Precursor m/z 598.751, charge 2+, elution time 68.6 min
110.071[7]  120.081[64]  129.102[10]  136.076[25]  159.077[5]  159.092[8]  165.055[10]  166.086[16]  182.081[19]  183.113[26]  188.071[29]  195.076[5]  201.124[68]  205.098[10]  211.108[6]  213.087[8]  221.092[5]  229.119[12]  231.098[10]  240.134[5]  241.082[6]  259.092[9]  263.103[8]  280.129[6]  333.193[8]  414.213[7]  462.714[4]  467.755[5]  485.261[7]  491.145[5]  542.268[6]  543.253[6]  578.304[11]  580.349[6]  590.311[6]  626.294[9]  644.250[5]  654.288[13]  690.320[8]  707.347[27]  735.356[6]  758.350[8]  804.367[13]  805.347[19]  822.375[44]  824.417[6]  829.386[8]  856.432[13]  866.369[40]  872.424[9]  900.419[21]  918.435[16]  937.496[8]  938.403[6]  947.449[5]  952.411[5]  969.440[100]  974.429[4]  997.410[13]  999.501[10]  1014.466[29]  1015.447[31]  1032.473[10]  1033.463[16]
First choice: EEYLHPDMY
Match probability: 0.90
Mods: none | Explained intensity: 16% | Precursor neutral mass: 1195.487 Da | Order not shown by the fragments: Y3-M8
Peak labels:
m/z 182.08: y1+
m/z 938.40: y7+
m/z 259.09: b2+
m/z 644.25: y5-H2O+
m/z 241.08: b2-H2O+
m/z 654.29: b5-H2O+
m/z 866.37: b7-H2O+
m/z 997.41: b8-H2O+
m/z 231.10: a2+
m/z 110.07: imm. H
m/z 136.08: imm. Y
Probably co-isolated: EVFDERAANF (2+, m/z 599.28): y1+ 166.09, b2+ 229.12, y2+ 280.13, y5+ 578.30, y6+ 707.35, y7+ 822.38, b8+ 918.44, y8+ 969.44, b9+ 1032.47

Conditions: Organism: Homo sapiens. Conditions of this sample: material: primary tumor tissue (large intestine); clinical group: colorectal adenocarcinoma; extract: HLA class I peptides (W6/32 immunoprecipitation). Proteolytic digestion was not part of the sample preparation. Instrument used: Orbitrap Ascend.